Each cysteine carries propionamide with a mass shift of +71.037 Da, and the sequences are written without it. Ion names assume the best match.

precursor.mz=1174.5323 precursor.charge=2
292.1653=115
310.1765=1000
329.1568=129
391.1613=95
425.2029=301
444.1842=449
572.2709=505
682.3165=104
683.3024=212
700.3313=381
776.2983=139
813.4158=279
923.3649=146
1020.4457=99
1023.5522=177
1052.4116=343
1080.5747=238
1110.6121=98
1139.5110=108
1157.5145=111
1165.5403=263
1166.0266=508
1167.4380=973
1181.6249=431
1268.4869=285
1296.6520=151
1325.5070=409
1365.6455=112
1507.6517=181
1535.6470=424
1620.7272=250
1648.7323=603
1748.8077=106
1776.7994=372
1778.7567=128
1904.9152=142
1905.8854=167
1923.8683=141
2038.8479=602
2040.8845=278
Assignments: y2-H2O 292.1653; y2 310.1765; b3 329.1568; int(QFD) 391.1613; y3 425.2029; b4 444.1842; y4 572.2709; y5-H2O 682.3165; y5-NH3 683.3024; y5 700.3313; b7 776.2983; y6 813.4158; b8 923.3649; y8 1023.5522; b9 1052.4116; y9 1080.5747; p-NH3++ 1166.0266; b10 1167.4380; y10 1181.6249; b11 1268.4869; y11 1296.6520; b12 1325.5070; a14 1507.6517; b14 1535.6470; a15 1620.7272; b15 1648.7323; b16 1776.7994; b17 1923.8683
Candidate sequences:
1) GRDDCGTFEDTGPLLQFDYK - almost certain, 99%
Modifications: only the fixed ones
Molecular formula: C102H150N26O36S
Theoretical neutral mass: 2347.0427 Da
Precursor error: +3.1 ppm
Share of listed intensity explained: 81%
Bond coverage: 13 of 19
Measured neutral mass: 2347.050 Da

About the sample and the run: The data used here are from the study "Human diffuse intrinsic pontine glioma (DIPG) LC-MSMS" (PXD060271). The specimen is from Homo sapiens. Proteins were subjected to digestion with trypsin. Tandem mass spectra were obtained on Q Exactive HF by means of HCD fragmentation.